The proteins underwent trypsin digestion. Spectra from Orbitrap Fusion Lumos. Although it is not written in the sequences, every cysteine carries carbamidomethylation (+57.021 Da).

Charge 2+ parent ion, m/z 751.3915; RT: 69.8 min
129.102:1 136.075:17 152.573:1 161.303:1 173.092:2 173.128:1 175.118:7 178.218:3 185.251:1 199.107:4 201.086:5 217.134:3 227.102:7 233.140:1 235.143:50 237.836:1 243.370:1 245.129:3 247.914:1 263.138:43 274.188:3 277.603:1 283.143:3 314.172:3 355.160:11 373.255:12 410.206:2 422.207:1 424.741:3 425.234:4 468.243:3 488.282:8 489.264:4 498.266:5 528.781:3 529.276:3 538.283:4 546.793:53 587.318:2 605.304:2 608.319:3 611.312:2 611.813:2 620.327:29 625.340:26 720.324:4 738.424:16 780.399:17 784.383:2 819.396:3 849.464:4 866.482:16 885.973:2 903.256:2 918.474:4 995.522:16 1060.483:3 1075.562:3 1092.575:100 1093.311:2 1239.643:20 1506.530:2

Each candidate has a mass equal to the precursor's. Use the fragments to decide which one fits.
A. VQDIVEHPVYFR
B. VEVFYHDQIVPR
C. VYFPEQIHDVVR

Best fit: C
Matched b and y fragment ions: 2 for A, 1 for B and 15 for C.

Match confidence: 0.99
Annotation: 175.118 [y(1)], 274.188 [y(2)], 373.255 [y(3)], 488.282 [y(4)], 625.340 [y(5)], 738.424 [y(6)], 866.482 [y(7)], 995.522 [y(8)], 498.266 [y(8)++], 1092.575 [y(9)], 546.793 [y(9)++], 1239.643 [y(10)], 620.327 [y(10)++], 263.138 [b(2)], 410.206 [b(3)], 608.319 [y(5)-NH3], 849.464 [y(7)-NH3], 424.741 [y(7)-H2O++], 425.234 [y(7)-NH3++], 489.264 [y(8)-H2O++], 538.283 [y(9)-NH3++], 611.813 [y(10)-NH3++], 245.129 [b(2)-H2O], 235.143 [a(2)], 199.107 [PE-CO internal], 227.102 [PE internal], 314.172 [DVV internal], 355.160 [PEQ internal], 468.243 [PEQI internal], 605.304 [PEQIH internal], 136.075 [immonium Y]